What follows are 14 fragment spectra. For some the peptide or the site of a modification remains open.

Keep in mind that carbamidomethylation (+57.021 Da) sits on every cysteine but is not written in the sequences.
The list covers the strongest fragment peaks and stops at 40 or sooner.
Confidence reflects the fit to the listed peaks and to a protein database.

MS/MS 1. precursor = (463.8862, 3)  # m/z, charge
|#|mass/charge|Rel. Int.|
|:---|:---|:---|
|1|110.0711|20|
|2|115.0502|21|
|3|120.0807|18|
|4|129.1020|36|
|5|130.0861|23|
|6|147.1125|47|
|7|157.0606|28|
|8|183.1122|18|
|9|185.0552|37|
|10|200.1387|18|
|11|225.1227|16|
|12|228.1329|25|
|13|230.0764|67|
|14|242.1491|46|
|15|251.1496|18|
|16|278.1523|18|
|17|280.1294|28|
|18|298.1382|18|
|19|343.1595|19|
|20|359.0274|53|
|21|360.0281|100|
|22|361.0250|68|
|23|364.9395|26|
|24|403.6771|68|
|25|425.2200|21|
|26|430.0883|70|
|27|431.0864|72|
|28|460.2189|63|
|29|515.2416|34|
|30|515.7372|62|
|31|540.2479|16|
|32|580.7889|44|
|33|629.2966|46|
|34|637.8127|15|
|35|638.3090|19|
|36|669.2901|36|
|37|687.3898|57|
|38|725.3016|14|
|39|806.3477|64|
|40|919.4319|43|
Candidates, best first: {"NN(+0.98)LQIHEDFMK": 0.50, "N(+0.98)NLQIHEDFMK": 0.45}
Protein's organism: Homo sapiens
Annotation for the leading candidate:
  110.07 imm. H
  120.08 imm. F
  129.10 y1-H2O
  130.09 y1-NH3
  147.11 y1
  230.08 b2
  242.15 internal LQ
  251.15 internal IH
  278.15 y2
  343.16 b3
  403.68 y6++
  425.22 y3
  460.22 y7++
  515.24 y8-H2O++
  515.74 y8-NH3++
  540.25 y4
  580.79 y9++
  629.30 y10-H2O++
  638.31 y10++
  669.29 y5
  806.35 y6
  919.43 y7

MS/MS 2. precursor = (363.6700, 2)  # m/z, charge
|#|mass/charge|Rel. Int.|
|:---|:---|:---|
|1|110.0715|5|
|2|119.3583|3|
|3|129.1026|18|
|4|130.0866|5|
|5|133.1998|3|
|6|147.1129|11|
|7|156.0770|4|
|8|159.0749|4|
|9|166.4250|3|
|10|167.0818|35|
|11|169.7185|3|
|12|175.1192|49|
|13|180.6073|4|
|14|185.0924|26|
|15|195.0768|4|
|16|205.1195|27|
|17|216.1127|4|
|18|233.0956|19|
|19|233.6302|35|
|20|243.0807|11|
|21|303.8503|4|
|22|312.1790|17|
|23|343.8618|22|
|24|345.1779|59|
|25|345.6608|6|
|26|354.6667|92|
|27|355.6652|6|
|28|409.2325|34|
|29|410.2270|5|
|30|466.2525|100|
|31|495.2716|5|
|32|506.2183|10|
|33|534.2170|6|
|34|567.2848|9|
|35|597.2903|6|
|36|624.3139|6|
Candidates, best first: {"EMGPHR": 0.90}
Intensity explained: 57%
Protein's organism: Homo sapiens
Stretches of unproven order: none
Annotation:
  110.07 imm. H
  175.12 y1
  233.10 a2
  233.63 y4++
  243.08 b2-H2O
  312.18 y2
  354.67 precursor-H2O++
  409.23 y3
  466.25 y4
  534.22 b5-H2O
  597.29 y5

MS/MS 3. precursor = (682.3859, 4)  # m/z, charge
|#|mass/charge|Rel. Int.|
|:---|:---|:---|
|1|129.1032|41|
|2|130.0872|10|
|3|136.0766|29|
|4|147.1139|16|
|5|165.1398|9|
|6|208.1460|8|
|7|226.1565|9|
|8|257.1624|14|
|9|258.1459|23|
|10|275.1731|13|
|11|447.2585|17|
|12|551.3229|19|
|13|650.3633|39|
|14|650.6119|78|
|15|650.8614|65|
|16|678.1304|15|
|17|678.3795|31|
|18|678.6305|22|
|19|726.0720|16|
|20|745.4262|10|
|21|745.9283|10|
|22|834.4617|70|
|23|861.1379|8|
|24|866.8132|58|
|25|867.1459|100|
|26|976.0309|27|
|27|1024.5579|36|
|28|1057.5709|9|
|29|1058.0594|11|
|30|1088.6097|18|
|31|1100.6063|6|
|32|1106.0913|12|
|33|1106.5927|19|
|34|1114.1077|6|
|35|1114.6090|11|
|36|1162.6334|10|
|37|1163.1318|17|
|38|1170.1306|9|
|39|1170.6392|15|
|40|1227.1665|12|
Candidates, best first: {"KPPNRPGITFEIGARLEALDYLQK": 0.90}
Intensity explained: 78%
Protein's organism: Homo sapiens
Stretches of unproven order: P3-E11, I12-D20
Annotation:
  129.10 y1-H2O
  130.09 y1-NH3
  136.08 imm. Y
  147.11 y1
  208.15 b2-H2O
  226.16 b2
  257.16 y2-H2O
  258.15 y2-NH3
  275.17 y2
  551.32 y4
  650.36 y23++++
  650.61 y23++++ 13C
  650.86 y23++++ 13C2
  678.13 precursor-NH3++++
  678.38 precursor-NH3++++ 13C
  678.63 precursor-NH3++++ 13C2
  726.07 b20+++
  745.43 y13++
  745.93 y13++ 13C
  834.46 y22+++
  866.81 y23+++
  867.15 y23+++ 13C
  1088.61 b20++
  1170.13 b21++
  1170.64 b21++ 13C

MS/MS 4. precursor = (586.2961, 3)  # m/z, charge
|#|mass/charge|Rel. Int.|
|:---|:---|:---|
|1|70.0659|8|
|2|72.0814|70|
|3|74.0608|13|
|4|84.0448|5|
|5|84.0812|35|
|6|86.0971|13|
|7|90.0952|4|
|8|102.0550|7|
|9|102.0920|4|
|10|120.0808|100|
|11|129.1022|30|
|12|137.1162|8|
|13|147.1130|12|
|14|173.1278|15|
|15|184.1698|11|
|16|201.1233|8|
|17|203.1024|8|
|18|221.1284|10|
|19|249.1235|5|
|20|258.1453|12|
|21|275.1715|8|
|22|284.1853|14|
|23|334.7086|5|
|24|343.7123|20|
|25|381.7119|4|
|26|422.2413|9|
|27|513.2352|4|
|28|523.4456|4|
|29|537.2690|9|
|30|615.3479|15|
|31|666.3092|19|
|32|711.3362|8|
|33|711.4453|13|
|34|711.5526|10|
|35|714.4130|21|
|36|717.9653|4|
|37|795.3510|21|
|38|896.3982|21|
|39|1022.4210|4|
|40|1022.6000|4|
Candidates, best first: {"KKAEGTVFTEEDFQK": 0.99}
Intensity explained: 75%
Protein's organism: Homo sapiens
Stretches of unproven order: A3-T6
Annotation:
  72.08 imm. V
  74.06 y1++
  84.04 imm. E-H2O
  84.08 imm. K-NH3
  102.06 imm. E
  120.08 imm. F
  129.10 b2++
  147.11 y1
  173.13 internal TV-CO
  201.12 internal TV
  221.13 internal FT-CO
  249.12 internal FT
  258.15 y2-NH3
  275.17 y2
  422.24 y3
  513.24 y8-H2O++
  537.27 y4
  615.35 b6
  666.31 y5
  714.41 b7
  795.35 y6
  896.40 y7

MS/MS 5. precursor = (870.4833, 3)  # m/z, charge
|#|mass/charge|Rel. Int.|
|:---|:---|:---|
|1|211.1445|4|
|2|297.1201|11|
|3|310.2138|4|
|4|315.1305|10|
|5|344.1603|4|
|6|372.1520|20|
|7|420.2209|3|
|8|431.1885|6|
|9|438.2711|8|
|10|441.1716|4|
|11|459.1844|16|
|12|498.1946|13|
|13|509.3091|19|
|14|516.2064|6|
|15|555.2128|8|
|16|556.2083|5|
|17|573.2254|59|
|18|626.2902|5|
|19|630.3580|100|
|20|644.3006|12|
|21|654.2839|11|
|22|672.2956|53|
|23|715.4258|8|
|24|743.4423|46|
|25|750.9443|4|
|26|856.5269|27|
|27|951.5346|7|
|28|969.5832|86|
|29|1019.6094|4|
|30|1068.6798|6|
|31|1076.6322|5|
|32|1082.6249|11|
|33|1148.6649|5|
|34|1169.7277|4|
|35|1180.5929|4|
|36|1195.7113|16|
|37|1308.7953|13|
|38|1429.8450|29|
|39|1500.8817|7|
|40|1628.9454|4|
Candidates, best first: {"(+42.01)-GSQGSGGVPLVQAPYTVLLLPLGTSR": 0.99}
Intensity explained: 89%
Protein's organism: Homo sapiens
Stretches of unproven order: G1-Q3, P9-V11, P14-Y15, V17-L18, P21-L22, G23-R26
Annotation:
  211.14 internal PL
  297.12 b3-H2O
  310.21 internal VPL
  315.13 b3
  372.15 b4
  420.22 y4
  431.19 a5
  438.27 internal PLVQ
  441.17 b5-H2O
  459.18 b5
  498.19 b6-H2O
  509.31 internal PLVQA
  516.21 b6
  555.21 b7-H2O
  573.23 b7
  630.36 y6
  644.30 a8
  654.28 b8-H2O
  672.30 b8
  715.43 y13++
  743.44 y7
  750.94 y14++
  856.53 y8
  969.58 y18++
  1068.68 y10
  1169.73 y11
  1180.59 b13
  1429.85 y13
  1500.88 y14
  1628.95 y15

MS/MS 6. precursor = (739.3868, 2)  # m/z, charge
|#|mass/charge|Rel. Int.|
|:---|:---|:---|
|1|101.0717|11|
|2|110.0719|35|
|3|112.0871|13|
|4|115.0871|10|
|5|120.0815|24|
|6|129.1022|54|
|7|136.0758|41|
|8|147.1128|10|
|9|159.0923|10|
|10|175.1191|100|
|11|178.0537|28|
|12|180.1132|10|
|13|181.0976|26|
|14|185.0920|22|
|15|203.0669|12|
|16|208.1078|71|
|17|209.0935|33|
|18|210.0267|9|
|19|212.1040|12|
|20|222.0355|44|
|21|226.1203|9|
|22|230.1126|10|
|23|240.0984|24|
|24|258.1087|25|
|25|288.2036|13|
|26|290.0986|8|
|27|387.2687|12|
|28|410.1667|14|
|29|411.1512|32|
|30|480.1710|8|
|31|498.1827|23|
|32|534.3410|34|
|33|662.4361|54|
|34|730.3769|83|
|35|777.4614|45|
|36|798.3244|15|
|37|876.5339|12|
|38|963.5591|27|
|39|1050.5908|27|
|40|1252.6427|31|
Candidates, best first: {"QPSDSSVDKFVLR": 0.99}
Intensity explained: 67%
Protein's organism: Homo sapiens
Stretches of unproven order: Q1-P2, S3-D4
Annotation:
  101.07 a1
  112.09 imm. R-NH3
  120.08 imm. F
  175.12 y1
  185.09 internal PS
  203.07 internal SD
  208.11 b2-H2O
  209.09 b2-NH3
  226.12 b2
  288.20 y2
  290.10 internal SDS
  387.27 y3
  410.17 b4-H2O
  411.15 b4-NH3
  498.18 b5-NH3
  534.34 y4
  662.44 y5
  730.38 precursor-H2O++
  777.46 y6
  798.32 b8-H2O
  876.53 y7
  963.56 y8
  1050.59 y9
  1252.64 y11

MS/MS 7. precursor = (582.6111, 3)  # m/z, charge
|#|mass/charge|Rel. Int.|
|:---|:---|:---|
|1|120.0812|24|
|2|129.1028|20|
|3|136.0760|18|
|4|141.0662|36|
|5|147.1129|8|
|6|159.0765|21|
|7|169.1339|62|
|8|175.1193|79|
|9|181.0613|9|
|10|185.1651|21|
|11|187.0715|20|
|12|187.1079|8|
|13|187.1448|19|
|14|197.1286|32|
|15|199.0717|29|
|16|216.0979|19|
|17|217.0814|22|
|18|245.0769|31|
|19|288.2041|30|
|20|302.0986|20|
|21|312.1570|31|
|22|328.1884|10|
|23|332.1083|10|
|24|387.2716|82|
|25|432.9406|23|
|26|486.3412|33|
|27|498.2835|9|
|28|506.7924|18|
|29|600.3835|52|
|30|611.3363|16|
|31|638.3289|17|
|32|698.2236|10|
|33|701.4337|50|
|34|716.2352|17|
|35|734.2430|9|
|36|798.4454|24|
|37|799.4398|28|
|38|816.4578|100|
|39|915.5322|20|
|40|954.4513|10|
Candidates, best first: {"ADDESSEPVN(+0.98)TNVVLR": 0.99}
Intensity explained: 75%
Protein's organism: Homo sapiens
Stretches of unproven order: A1-D2, E4-E7
Annotation:
  159.08 a2
  169.13 internal PV-CO
  175.12 y1
  187.07 b2
  197.13 internal PV
  199.07 internal ES-H2O
  216.10 internal TN
  217.08 internal ES
  245.08 internal DE
  288.20 y2
  302.10 b3
  312.16 internal PVN(+0.98)
  332.11 internal DES
  387.27 y3
  486.34 y4
  498.28 y9-NH3++
  506.79 y9++
  600.38 y5
  701.43 y6
  716.24 b7-H2O
  734.24 b7
  798.45 y7-H2O
  816.46 y7
  915.53 y8

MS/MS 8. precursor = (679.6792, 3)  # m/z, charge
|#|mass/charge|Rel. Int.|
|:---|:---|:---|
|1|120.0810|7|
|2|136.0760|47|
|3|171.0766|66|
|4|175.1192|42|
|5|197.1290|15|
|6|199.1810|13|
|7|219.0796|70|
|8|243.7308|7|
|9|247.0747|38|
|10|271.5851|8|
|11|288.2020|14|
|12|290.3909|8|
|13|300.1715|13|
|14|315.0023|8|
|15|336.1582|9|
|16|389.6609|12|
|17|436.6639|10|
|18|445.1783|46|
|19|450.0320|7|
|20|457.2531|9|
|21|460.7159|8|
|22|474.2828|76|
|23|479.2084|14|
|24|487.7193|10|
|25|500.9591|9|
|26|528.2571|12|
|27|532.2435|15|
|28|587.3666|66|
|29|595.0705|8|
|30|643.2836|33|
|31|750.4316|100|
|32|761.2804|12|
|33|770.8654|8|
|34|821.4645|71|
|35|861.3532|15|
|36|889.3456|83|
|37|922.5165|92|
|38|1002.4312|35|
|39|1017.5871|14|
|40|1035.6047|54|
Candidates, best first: {"DMDERNQILTAYLWIR": 0.99}
Intensity explained: 77%
Protein's organism: Homo sapiens
Stretches of unproven order: D1-M2, D3-N6
Annotation:
  136.08 imm. Y
  175.12 y1
  219.08 a2
  247.07 b2
  288.20 y2
  300.17 internal LW
  336.16 internal TAY
  436.66 b7-NH3++
  445.18 b7++
  457.25 y3-NH3
  474.28 y3
  587.37 y4
  750.43 y5
  761.28 b6
  821.46 y6
  861.35 a7
  889.35 b7
  922.52 y7
  1002.43 b8
  1017.59 y8-H2O
  1035.60 y8

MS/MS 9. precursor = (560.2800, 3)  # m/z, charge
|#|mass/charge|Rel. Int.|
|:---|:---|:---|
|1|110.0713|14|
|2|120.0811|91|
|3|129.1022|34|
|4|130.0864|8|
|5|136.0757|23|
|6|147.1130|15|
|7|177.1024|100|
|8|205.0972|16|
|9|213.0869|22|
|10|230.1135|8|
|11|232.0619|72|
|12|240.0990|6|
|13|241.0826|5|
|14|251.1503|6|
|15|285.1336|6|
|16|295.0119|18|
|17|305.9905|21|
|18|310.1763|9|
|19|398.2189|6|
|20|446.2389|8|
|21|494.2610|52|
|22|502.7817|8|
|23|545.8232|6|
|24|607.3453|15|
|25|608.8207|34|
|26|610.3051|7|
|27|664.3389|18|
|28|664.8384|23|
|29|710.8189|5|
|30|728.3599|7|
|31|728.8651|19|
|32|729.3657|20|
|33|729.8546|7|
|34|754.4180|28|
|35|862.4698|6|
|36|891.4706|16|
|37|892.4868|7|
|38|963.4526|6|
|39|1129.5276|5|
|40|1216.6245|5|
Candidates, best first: {"GFQEPDIHFLPSYK as its M+1 isotope": 0.90}
Intensity explained: 76%
Protein's organism: Homo sapiens
Stretches of unproven order: G1-F2, Q3-E4, P5-D6, P11-S12
Annotation:
  110.07 imm. H
  120.08 imm. F
  129.10 y1-H2O
  130.09 y1-NH3
  136.08 imm. Y
  147.11 y1
  177.10 a2
  205.10 b2
  213.09 internal PD
  251.15 internal IH
  285.13 internal HF
  310.18 y2
  398.22 internal IHF
  446.24 y7++
  494.26 y4
  502.78 y8++
  607.35 y5
  608.82 y10++
  664.34 y11-H2O++
  664.84 y11-H2O++ 13C
  728.36 y12-H2O++
  728.87 y12-NH3++
  729.37 y12-NH3++ 13C
  754.42 y6
  891.47 y7

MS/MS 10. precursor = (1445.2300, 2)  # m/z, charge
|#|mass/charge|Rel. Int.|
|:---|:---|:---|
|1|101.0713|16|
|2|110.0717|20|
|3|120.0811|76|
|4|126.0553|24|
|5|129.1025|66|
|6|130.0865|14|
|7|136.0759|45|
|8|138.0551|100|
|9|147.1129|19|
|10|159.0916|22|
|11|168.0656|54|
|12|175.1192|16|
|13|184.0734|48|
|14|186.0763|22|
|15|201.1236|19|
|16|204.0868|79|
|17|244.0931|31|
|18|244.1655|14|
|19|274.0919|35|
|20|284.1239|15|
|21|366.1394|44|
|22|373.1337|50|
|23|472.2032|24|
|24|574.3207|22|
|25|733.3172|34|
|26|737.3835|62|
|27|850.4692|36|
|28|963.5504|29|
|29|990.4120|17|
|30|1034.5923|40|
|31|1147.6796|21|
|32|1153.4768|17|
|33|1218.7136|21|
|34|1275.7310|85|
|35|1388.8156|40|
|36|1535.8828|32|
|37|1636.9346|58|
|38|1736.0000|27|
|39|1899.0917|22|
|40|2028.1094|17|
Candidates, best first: {"DQEVNFQEYVTFLGALALIYNEALK as its M+1 isotope": 0.90}
Intensity explained: 64%
Protein's organism: Homo sapiens
Stretches of unproven order: D1-Q2, N5-F6, N21-L24
Annotation:
  101.07 imm. Q
  120.08 imm. F
  129.10 y1-H2O
  130.09 y1-NH3
  136.08 imm. Y
  147.11 y1
  201.12 internal VT
  244.09 b2
  373.13 b3
  472.20 b4
  574.32 y5
  733.32 b6
  737.38 y6
  850.47 y7
  963.55 y8
  990.41 b8
  1034.59 y9
  1147.68 y10
  1153.48 b9
  1218.71 y11
  1275.73 y12
  1388.82 y13
  1535.88 y14
  1636.93 y15
  1736.00 y16
  2028.11 y18

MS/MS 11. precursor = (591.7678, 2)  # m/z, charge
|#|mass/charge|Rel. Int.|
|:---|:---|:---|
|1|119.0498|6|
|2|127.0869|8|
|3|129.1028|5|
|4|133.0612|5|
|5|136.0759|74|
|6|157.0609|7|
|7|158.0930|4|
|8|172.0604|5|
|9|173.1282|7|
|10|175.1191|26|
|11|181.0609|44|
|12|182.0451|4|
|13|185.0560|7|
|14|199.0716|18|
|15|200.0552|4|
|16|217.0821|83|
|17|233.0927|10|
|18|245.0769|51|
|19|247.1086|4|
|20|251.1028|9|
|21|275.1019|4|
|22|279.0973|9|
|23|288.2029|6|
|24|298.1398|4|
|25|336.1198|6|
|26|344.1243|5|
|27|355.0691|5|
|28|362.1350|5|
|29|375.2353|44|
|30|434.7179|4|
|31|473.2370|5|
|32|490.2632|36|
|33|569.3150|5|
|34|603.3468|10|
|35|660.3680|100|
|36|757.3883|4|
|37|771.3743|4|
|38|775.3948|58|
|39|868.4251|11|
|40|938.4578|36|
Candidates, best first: {"DQ(+0.98)YDGLDSIR": 0.99}
Intensity explained: 76%
Protein's organism: Homo sapiens
Stretches of unproven order: D1-Q2
Annotation:
  136.08 imm. Y
  158.09 y1-NH3
  175.12 y1
  217.08 a2
  245.08 b2
  251.10 internal YD-CO
  279.10 internal YD
  288.20 y2
  336.12 internal YDG
  375.24 y3
  473.24 y4-NH3
  490.26 y4
  603.35 y5
  660.37 y6
  757.39 y7-H2O
  775.39 y7
  938.46 y8

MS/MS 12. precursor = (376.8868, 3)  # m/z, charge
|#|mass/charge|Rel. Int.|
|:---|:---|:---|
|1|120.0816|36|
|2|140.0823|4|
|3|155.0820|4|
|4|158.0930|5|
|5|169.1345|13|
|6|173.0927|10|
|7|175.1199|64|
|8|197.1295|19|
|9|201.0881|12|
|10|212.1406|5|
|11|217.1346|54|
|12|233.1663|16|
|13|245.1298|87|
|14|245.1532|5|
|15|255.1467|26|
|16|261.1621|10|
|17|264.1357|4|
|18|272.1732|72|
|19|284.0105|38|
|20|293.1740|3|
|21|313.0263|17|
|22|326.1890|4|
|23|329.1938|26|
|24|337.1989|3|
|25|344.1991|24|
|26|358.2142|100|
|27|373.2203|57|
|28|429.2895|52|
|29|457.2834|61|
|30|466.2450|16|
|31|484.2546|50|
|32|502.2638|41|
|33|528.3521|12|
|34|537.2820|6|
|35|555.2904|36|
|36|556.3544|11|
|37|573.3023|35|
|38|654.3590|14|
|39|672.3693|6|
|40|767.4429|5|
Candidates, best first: {"VPFLVAETPR": 0.99}
Intensity explained: 87%
Protein's organism: Homo sapiens
Stretches of unproven order: V1-P2
Annotation:
  120.08 imm. F
  158.09 y1-NH3
  169.13 a2
  173.09 internal AE-CO
  175.12 y1
  197.13 b2
  201.09 internal AE
  217.13 internal PF-CO
  233.17 internal FL-CO
  245.13 internal PF
  255.15 y2-NH3
  261.16 internal FL
  272.17 y2
  326.19 b3-H2O
  344.20 b3
  358.21 internal PFL
  373.22 y3
  429.29 a4
  457.28 b4
  484.25 y4-H2O
  502.26 y4
  555.29 y5-H2O
  556.35 b5
  573.30 y5
  654.36 y6-H2O
  672.37 y6
  767.44 y7-H2O

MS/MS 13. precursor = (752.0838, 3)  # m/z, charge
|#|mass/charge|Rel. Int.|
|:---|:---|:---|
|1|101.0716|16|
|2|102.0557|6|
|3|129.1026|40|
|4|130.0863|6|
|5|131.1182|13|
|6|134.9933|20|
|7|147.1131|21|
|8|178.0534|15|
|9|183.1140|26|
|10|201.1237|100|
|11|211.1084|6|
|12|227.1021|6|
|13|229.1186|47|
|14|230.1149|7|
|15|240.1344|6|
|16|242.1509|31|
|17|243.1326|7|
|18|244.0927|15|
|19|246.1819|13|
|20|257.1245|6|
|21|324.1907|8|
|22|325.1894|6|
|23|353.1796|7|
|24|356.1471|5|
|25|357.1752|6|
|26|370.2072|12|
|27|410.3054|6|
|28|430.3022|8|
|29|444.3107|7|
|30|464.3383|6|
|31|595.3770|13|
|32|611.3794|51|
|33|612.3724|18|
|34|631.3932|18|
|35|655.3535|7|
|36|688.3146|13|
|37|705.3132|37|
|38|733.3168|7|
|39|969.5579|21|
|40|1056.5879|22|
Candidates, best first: {"EVLQQLETQKSPEELAALVK as its M+1 isotope": 0.90}
Intensity explained: 48%
Protein's organism: Homo sapiens
Stretches of unproven order: E1-V2, L3-K10, P12-A16, A17-L18
Annotation:
  101.07 imm. Q
  102.06 a1
  129.10 y1-H2O
  130.09 y1-NH3
  147.11 y1
  201.12 a2
  211.11 b2-H2O
  229.12 b2
  246.18 y2
  324.19 b3-H2O
  356.15 internal PEE
  370.21 internal LQQ
  430.30 y4
  969.56 y9
  1056.59 y10

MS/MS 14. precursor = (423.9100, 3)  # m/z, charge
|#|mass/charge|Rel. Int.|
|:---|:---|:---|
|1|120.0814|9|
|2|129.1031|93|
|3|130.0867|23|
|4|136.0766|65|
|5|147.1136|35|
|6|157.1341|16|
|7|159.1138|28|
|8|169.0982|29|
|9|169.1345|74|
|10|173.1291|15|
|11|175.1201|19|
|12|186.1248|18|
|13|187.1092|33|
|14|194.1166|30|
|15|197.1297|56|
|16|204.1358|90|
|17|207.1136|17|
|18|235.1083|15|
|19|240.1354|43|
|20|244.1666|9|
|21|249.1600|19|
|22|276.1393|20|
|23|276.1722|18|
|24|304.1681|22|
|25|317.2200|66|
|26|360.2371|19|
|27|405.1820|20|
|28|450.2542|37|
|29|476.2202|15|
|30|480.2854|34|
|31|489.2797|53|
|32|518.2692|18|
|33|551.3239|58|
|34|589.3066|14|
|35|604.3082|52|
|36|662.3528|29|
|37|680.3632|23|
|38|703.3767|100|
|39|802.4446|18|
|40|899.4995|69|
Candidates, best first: {"VSALPVVDEKGR": 0.90}
Intensity explained: 35%
Protein's organism: Homo sapiens
Stretches of unproven order: V1-S2, A3-L4, K10-G11
Annotation:
  159.11 a2
  169.10 b2-H2O
  175.12 y1
  187.11 b2
  240.14 b3-H2O
  360.24 y3
  450.25 y8++
  489.28 y4
  604.31 y5
  703.38 y6
  802.44 y7
  899.50 y8

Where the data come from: In terms of species, the sample is from Homo sapiens. Enzyme used for proteolysis: trypsin. Method used for fragmentation: HCD.